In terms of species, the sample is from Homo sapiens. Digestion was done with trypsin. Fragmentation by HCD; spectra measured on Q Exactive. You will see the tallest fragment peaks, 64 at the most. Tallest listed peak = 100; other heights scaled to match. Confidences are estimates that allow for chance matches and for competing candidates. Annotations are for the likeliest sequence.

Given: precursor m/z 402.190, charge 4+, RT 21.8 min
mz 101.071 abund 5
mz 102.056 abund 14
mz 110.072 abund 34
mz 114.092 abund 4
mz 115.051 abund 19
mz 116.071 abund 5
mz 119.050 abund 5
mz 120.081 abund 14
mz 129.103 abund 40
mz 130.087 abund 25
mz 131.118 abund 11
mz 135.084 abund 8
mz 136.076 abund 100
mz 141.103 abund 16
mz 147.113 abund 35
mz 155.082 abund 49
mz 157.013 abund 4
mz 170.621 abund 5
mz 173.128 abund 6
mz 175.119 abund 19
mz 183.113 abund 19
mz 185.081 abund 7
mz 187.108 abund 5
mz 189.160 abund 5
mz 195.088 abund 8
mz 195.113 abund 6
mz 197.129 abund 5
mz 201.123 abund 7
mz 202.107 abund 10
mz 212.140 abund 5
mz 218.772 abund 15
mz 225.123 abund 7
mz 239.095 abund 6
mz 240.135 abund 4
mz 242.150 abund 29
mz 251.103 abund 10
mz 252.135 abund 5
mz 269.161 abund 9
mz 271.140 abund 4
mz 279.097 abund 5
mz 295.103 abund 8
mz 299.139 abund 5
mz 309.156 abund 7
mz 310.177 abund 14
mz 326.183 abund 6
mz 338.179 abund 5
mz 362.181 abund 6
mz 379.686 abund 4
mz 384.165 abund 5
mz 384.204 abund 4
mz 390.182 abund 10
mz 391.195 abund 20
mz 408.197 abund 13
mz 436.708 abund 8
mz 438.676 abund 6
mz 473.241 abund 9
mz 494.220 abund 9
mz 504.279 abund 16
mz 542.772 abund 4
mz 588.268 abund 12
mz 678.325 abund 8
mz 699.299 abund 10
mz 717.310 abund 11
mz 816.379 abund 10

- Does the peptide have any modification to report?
  Yes. What should be reported: carbamidomethylation on C9 and a diglycine remnant of ubiquitin on K10.

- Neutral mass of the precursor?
  Neutral mass: 1604.731 Da; formula: (m/z − 1.00728) × 4.

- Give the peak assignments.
  147.11 is y1+ +K, 678.33 is y4+ +C[Carbamidomethyl]K[GG]E, 408.20 is y5++ +H, 436.71 is y6++ +G, 494.22 is y7++ +D, 242.15 is b2+ +IQ, 129.10 is y1-H2O+, 130.09 is y1-NH3+, 225.12 is b2-NH3+, 717.31 is b6-NH3+, 101.07 is Imm-Q, 102.06 is Imm-E, 110.07 is Imm-H, 136.08 is Imm-Y

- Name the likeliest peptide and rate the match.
  IQVDYDGHC[Carbamidomethyl]K[GG]EK
Confidence in the match: confident

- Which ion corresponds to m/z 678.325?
  The ion y4+ accounts for m/z 678.325: the last 4 residues (CKEK), charge 1+.

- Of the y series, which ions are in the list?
  y1, y4, y5, y6 and y7.